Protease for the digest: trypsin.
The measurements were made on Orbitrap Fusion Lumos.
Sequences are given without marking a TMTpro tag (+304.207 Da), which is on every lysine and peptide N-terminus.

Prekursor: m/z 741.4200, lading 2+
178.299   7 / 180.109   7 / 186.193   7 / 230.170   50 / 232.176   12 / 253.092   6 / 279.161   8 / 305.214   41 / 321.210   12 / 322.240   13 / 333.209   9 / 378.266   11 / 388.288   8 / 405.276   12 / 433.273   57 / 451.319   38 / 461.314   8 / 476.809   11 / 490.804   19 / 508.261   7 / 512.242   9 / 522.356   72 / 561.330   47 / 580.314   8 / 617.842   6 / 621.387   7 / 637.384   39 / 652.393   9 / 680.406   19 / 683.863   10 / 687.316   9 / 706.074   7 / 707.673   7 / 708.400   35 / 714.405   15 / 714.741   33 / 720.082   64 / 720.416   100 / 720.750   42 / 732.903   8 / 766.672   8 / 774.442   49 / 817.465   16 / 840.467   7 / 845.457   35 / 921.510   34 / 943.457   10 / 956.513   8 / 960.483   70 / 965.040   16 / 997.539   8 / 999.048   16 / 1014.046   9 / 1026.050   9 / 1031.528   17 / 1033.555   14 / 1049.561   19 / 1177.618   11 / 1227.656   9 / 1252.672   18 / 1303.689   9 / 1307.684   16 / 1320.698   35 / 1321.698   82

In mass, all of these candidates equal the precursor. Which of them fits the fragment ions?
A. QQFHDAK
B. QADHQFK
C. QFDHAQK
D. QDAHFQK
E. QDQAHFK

Option: A; peptide: QQFHDAK.

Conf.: 0.99
Matched peaks: 522.36 -> y2; 960.48 -> b5; 433.27 -> b1; 774.44 -> y4; 561.33 -> b2; 305.21 -> tag ion; 637.38 -> y3; 451.32 -> y1; 708.40 -> b3; 845.46 -> b4; 921.51 -> y5; 680.41 -> a3; 1049.56 -> y6; 1031.53 -> b6; 817.47 -> a4; 405.28 -> a1; 943.46 -> b5-NH3; 732.90 -> precursor-NH3^2+